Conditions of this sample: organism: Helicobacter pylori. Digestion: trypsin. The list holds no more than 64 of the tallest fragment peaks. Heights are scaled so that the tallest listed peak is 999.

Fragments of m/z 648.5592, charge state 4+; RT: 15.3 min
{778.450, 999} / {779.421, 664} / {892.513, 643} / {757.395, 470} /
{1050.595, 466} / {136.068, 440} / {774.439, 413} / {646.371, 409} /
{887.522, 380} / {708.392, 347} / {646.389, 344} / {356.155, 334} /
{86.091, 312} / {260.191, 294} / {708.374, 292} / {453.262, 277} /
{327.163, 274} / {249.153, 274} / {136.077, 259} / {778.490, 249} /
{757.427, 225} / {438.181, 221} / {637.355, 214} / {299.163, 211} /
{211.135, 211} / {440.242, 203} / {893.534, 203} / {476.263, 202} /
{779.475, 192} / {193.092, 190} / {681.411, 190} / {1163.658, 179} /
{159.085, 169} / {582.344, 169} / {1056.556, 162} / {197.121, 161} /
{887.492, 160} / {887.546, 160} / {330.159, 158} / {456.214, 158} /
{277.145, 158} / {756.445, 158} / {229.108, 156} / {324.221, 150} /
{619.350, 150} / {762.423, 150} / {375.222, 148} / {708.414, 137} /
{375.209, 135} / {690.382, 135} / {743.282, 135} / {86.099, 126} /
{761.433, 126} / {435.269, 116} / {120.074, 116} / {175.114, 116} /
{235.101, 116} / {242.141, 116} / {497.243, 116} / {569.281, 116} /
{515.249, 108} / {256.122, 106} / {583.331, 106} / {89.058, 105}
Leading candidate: (cam)-YYTEEGNWDLVGNNTPVFFIR
Conf.: 0.30
Fragment assignments:
{778.450, 999} y6 / {779.421, 664} unknown / {892.513, 643} unknown / {757.395, 470} unknown /
{1050.595, 466} unknown / {136.068, 440} unknown / {774.439, 413} unknown / {646.371, 409} unknown /
{887.522, 380} unknown / {708.392, 347} unknown / {646.389, 344} unknown / {356.155, 334} a2 /
{86.091, 312} unknown / {260.191, 294} unknown / {708.374, 292} unknown / {453.262, 277} unknown /
{327.163, 274} unknown / {249.153, 274} unknown / {136.077, 259} imm. Y / {778.490, 249} unknown /
{757.427, 225} unknown / {438.181, 221} unknown / {637.355, 214} unknown / {299.163, 211} unknown /
{211.135, 211} unknown / {440.242, 203} y7^2 / {893.534, 203} unknown / {476.263, 202} unknown /
{779.475, 192} unknown / {193.092, 190} a1 / {681.411, 190} y5 / {1163.658, 179} unknown /
{159.085, 169} unknown / {582.344, 169} y4 / {1056.556, 162} unknown / {197.121, 161} unknown /
{887.492, 160} y15-18^2 / {887.546, 160} unknown / {330.159, 158} unknown / {456.214, 158} unknown /
{277.145, 158} unknown / {756.445, 158} unknown / {229.108, 156} unknown / {324.221, 150} unknown /
{619.350, 150} unknown / {762.423, 150} unknown / {375.222, 148} unknown / {708.414, 137} unknown /
{375.209, 135} unknown / {690.382, 135} unknown / {743.282, 135} b5 / {86.099, 126} imm. L/I /
{761.433, 126} y6-17 / {435.269, 116} y3 / {120.074, 116} unknown / {175.114, 116} y1 /
{235.101, 116} unknown / {242.141, 116} unknown / {497.243, 116} unknown / {569.281, 116} unknown /
{515.249, 108} unknown / {256.122, 106} unknown / {583.331, 106} unknown / {89.058, 105} unknown